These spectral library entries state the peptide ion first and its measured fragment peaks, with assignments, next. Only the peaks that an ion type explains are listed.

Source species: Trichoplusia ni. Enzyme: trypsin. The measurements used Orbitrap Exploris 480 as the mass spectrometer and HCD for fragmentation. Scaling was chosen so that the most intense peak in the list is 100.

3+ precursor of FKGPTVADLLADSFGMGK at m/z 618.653
120.081 27 immonium F
129.103 22 y1-H2O
204.134 29 y2
392.197 29 y4
408.717 24 b8^2+
539.264 22 y5
626.299 22 y6
630.363 18 b6
741.323 61 y7
812.360 100 y8
816.421 62 b8
925.441 34 y9
929.510 36 b9
Match probability: 0.99

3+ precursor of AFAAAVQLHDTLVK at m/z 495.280
120.081 100 immonium F
129.102 10 y1-H2O
130.086 12 y1-NH3
143.081 18 int. AA
143.118 7 int. AV-CO
147.113 15 y1
171.113 4 int. AV
191.118 83 a2
214.118 24 int. AAA
214.154 2 int. QL-CO
219.112 34 b2
228.134 6 int. VQ
242.150 5 int. QL
246.181 9 y2
253.093 4 int. HD
290.149 10 b3
299.171 3 int. AVQ
313.188 4 int. AAAV
370.210 3 int. AAVQ
460.312 3 y4
468.269 4 y8-H2O^2+
468.759 8 y8-NH3^2+
526.808 9 y9^2+
562.328 5 y10^2+
575.341 7 y5
597.848 8 y11^2+
633.363 5 y12^2+
712.400 18 y6
825.481 15 y7
935.525 2 y8-H2O
936.514 8 y8-NH3
953.537 12 y8
1052.607 6 y9
1123.641 3 y10
Match probability: 0.99

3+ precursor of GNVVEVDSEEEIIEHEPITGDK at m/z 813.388
129.102 28 y1-H2O
130.086 16 y1-NH3
147.113 28 y1
155.045 11 b2-NH3
172.072 100 b2
243.145 17 a3
262.140 34 y2
271.140 67 b3
319.161 12 y3
370.207 9 b4
420.209 18 y4
630.346 47 y6
863.413 9 y15^2+
896.451 17 y8
970.464 25 y17^2+
1025.492 15 y9
1034.982 26 y18^2+
1035.476 48 y18^2+ 13C
1084.516 18 y19^2+
1138.575 26 y10
Match probability: 0.99